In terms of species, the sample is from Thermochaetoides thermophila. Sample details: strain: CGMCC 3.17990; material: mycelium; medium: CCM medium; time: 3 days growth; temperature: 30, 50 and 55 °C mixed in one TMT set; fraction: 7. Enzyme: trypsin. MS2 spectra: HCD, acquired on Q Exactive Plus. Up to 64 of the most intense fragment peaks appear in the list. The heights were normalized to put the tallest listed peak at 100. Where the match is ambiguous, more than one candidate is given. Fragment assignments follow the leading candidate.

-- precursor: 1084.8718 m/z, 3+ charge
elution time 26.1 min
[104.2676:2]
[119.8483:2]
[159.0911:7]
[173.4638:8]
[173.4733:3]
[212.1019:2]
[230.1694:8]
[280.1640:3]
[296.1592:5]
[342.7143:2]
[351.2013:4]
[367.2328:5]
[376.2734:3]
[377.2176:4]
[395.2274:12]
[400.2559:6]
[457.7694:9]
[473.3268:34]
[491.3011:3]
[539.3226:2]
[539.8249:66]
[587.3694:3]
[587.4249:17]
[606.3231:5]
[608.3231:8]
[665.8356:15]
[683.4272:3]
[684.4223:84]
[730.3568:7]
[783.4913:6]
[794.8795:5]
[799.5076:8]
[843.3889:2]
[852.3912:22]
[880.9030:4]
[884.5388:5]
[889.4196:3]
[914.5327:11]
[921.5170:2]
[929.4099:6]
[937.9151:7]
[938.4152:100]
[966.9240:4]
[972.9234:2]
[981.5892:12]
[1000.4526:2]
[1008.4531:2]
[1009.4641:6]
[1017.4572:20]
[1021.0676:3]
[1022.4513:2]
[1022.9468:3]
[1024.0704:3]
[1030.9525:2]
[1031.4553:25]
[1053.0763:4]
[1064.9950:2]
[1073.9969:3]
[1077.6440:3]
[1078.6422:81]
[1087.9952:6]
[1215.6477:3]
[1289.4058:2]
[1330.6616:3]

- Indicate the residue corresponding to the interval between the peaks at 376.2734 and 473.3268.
  The spacing of 97.0534 matches proline (P), whose residue mass is 97.0528.

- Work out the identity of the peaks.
  159.0911 imm. W, 212.1019 int(PN), 230.1694 intact tag, 296.1592 int(PPT), 342.7143 y4²⁺, 376.2734 y1, 395.2274 int(PPTV), 400.2559 b3²⁺, 457.7694 b4²⁺, 473.3268 y2, 491.3011 y7²⁺, 539.8249 y8²⁺, 587.3694 y3, 587.4249 b1, 606.3231 int(PPTVPN), 608.3231 b6²⁺, 665.8356 b7²⁺, 684.4223 y4, 730.3568 b8²⁺, 783.4913 y5, 794.8795 b9²⁺, 799.5076 b3, 843.3889 b10-H2O²⁺, 852.3912 b10²⁺, 880.9030 b11²⁺, 884.5388 y6, 914.5327 b4, 929.4099 b12-H2O²⁺, 938.4152 b12²⁺, 981.5892 y7, 1022.4513 b13-H2O²⁺, 1022.9468 b13-NH3²⁺, 1031.4553 b13²⁺, 1078.6422 y8, 1087.9952 b14²⁺, 1215.6477 b6, 1330.6616 b7

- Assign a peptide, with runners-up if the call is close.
  (tmt)-K(tmt)PDDWDDEEDGDWIPPTVPNPK(tmt) - fairly confident

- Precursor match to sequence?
  A theoretical m/z of 1084.8817 puts the error at -9.1 ppm.

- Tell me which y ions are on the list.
  y1, y2, y3, y4, y5, y6, y7 and y8.

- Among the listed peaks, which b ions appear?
  b1, b3, b4, b6, b7, b8, b9, b10, b11, b12, b13 and b14.

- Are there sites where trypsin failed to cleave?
  Count: 0.